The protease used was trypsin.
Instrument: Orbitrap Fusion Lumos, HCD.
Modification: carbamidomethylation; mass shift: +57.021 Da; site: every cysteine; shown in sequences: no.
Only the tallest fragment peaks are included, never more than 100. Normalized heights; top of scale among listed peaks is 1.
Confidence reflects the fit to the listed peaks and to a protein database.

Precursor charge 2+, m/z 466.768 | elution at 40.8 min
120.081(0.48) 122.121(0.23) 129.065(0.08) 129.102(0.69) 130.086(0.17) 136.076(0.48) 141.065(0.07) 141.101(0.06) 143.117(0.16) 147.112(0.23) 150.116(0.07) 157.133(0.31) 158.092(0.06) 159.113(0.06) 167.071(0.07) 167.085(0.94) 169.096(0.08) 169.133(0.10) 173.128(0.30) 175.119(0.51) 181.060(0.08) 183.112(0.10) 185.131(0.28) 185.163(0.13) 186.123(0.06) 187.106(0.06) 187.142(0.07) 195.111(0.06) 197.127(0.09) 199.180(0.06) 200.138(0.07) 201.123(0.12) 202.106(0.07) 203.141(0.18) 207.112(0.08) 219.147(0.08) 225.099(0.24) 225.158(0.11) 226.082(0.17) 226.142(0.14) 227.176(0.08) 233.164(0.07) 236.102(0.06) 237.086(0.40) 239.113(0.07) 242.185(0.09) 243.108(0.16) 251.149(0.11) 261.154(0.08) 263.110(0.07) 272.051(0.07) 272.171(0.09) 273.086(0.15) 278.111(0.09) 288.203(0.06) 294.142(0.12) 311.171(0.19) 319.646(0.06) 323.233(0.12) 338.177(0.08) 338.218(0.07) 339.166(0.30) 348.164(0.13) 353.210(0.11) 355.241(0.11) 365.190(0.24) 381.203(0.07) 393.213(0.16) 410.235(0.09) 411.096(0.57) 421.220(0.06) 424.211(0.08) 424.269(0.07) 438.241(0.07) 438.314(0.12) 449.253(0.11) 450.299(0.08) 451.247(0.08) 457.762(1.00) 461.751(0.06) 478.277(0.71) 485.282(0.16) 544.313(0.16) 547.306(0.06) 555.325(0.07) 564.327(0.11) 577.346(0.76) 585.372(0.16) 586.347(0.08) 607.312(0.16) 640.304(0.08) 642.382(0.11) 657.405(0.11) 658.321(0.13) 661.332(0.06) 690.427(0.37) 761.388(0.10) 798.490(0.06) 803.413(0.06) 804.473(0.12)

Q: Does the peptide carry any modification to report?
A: Yes, modified as follows: oxidation to kynurenine on W6.

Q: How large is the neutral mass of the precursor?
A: Evaluating 2 × (m/z − 1.00728) gives 931.521 Da.

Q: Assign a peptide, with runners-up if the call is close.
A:
1) QNIVLW[Trp->Kynurenin]R | 90%

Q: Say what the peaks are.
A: prec-H2O++ 457.762; y4 577.346; y3 478.277; y1 175.119; y5 690.427; b3-NH3 339.166; y2 365.190; b2-H2O 225.099; b2-NH3 226.082; b2 243.108; y2-NH3 348.164; y6 804.473; y1-NH3 158.092

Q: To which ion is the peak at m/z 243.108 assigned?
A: Identity of m/z 243.108: b2 - the first 2 residues (QN), charge 1+.

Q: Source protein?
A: Vacuole membrane protein 1 (VMP1, Q96GC9), residues 42 to 48.

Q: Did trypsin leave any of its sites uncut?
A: There are none.